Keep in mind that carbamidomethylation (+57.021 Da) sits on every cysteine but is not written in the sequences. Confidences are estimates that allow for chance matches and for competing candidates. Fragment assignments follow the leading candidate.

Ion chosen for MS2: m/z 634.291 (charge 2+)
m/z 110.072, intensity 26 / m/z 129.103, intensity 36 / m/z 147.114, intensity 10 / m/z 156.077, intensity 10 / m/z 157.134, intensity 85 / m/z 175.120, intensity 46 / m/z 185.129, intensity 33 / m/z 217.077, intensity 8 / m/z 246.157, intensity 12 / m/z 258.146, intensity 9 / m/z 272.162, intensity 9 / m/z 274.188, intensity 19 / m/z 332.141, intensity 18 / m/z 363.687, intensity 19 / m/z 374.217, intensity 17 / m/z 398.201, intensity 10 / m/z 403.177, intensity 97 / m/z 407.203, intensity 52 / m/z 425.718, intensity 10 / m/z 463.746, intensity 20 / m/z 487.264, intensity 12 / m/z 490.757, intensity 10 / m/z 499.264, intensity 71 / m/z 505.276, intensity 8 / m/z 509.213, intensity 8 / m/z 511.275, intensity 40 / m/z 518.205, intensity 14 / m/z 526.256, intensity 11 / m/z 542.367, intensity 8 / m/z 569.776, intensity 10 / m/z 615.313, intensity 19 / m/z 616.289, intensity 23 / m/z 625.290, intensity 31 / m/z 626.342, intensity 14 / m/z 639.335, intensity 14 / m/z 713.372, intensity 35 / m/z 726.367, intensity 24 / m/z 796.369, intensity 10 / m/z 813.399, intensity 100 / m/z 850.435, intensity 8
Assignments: 175.120 = y(1) +R, 626.342 = y(6), 713.372 = y(7) +S, 850.435 = y(8) +H, 425.718 = y(8) 2+, 526.256 = y(11) 2+ +GSG, 569.776 = y(12) 2+ +S, 625.290 = precursor-H2O 2+, 110.072 = imm H
Best hit: ESGSGHSSGLGHR
Match confidence: very strong
Elemental formula: C49H78N20O20 | Calculated mass: 1266.5701 Da | Source protein: Hornerin (HRNR, Q86YZ3) | Measured neutral mass: 1266.567 Da | Peptide ends: one end was not made by the enzyme | Residues the ladder does not order: G3-G5, S8-H12

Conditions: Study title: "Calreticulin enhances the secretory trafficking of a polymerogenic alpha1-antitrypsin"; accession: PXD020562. Sampled organism(s): Homo sapiens. Digestion was done with trypsin. Which fragmentation method? HCD.